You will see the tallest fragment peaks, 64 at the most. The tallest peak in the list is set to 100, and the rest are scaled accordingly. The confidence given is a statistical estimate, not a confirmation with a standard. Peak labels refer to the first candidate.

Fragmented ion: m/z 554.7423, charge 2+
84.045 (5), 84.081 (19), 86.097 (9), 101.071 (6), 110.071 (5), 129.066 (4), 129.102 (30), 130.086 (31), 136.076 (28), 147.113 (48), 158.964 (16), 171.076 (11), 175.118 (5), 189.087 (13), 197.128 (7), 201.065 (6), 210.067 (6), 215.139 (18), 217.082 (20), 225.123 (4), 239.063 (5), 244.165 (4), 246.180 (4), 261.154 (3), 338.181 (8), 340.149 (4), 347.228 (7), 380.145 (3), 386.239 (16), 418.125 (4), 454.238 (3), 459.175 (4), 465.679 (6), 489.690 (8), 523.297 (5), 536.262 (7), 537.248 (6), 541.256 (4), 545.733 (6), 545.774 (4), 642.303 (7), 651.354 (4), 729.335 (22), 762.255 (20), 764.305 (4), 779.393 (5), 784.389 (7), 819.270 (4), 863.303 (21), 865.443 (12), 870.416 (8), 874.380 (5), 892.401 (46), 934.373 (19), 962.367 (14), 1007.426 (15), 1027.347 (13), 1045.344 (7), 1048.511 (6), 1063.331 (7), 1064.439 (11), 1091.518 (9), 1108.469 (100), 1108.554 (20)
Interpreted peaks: 84.081 (Imm-K-NH3), 129.102 (y1-H2O), 130.086 (y1-NH3), 136.076 (Imm-Y), 147.113 (y1), 189.087 (a2), 217.082 (b2), 246.180 (y2), 347.228 (y3), 380.145 (b3), 541.256 (y5), 545.733 (precursor-H2O 2+), 642.303 (y6), 729.335 (y7), 762.255 (b7), 863.303 (b8), 874.380 (y8-H2O), 892.401 (y8), 934.373 (a9), 962.367 (b9), 1007.426 (y9), 1108.469 (precursor)
Peptide: TDYSTGDTVK, carrying a sodium ion in place of a proton (+21.982 Da) at an undetermined site
Confidence: highly likely
Protein match: PEFG-CTERM sorting domain-containing protein (NVIE_013530, A0A060HPV9)
Species: Nitrososphaera viennensis

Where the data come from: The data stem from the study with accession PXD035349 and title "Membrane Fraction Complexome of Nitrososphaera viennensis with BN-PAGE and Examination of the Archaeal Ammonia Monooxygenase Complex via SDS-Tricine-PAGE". The specimen is from Nitrososphaera viennensis EN76. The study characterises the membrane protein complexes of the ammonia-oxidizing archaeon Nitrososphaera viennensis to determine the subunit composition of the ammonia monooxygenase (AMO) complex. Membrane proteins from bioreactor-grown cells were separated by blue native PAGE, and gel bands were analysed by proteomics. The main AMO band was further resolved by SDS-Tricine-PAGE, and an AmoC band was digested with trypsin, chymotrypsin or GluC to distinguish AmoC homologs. The sample was digested using trypsin. The experiment used Q Exactive HF as its mass spectrometer. Where isotope peaks gave a fragment's charge, it was converted to its singly charged m/z.